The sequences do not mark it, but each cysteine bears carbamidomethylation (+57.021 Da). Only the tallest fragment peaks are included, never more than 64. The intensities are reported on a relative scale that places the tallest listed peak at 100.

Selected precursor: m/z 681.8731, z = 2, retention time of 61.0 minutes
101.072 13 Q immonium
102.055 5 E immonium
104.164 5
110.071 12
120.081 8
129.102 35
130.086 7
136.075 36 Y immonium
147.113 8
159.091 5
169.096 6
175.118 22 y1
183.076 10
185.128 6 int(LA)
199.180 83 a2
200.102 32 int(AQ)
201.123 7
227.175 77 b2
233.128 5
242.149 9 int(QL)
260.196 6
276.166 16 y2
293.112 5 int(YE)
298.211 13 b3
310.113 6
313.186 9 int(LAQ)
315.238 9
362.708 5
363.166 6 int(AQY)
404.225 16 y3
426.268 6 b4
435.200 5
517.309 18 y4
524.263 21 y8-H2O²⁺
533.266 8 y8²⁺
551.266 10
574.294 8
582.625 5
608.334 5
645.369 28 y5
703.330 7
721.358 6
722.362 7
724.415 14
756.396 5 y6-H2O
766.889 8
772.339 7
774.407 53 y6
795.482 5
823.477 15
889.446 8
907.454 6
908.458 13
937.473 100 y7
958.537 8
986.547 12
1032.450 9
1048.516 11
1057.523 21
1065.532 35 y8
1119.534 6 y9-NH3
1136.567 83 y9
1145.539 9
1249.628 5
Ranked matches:
1) LLAQYEQLQTR	confident, 99%
PTMs: none
Calculated mass: 1361.7303 Da
Intensity explained: 68%
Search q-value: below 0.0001

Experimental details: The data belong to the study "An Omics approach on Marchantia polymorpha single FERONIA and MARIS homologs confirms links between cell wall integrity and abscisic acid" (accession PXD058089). In terms of species, the sample is from Marchantia polymorpha. Conditions of this sample: run type: fraction series; material: thallus with rhizoids; pooled conditions: Tak-1, Tak-2, Mpfer-1, Mpmri-1; extract: strong cation exchange fractionation; fraction: SCX fraction 8. Peptides were generated by digestion with trypsin. MS/MS on Q Exactive Plus, fragmentation by HCD.